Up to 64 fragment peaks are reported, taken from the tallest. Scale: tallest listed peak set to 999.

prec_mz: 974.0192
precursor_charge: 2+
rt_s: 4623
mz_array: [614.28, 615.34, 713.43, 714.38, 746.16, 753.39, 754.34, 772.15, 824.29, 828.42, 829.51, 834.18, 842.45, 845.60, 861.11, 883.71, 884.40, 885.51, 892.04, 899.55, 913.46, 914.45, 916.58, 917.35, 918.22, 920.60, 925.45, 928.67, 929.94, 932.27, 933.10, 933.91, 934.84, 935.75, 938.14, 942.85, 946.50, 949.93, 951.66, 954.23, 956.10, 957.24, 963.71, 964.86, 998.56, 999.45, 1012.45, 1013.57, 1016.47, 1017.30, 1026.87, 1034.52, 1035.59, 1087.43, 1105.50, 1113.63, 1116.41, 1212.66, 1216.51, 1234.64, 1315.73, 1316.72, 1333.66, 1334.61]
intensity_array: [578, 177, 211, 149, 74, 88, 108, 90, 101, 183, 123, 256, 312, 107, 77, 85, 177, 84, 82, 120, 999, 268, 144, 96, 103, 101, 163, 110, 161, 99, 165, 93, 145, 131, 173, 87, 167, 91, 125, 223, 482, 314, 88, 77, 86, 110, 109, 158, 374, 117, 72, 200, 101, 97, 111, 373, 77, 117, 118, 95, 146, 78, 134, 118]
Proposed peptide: EELYSLVTVAEVPAEGLK 0.90
Chemical formula: C88H143N19O30 | Precursor error: -0.5 ppm | Matched intensity: 45% | Cleavages seen: 7 of 17 | Neutral mass: 1946.024 Da | Stretches of unproven order: E1-L6, P13-K18
Peak annotations: y6 (614.28), y7 (713.43), y8 (842.45), y9 (913.46), y10 (1012.45), y11 (1113.63), y12 (1212.66), b9 (1034.52), b10 (1105.50), b11 (1234.64), b12 (1333.66), b9-H2O (1016.47), b11-H2O (1216.51), b12-H2O (1315.73), y6 isotope (615.34), y9 isotope (914.45), b9-H2O isotope (1017.30), b9 isotope (1035.59), b12-H2O isotope (1316.72), b12 isotope (1334.61)

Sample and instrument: The peptides come from proteins digested with trypsin. The data were collected using CID fragmentation. The fragment scans are low resolution (about ±0.5 m/z).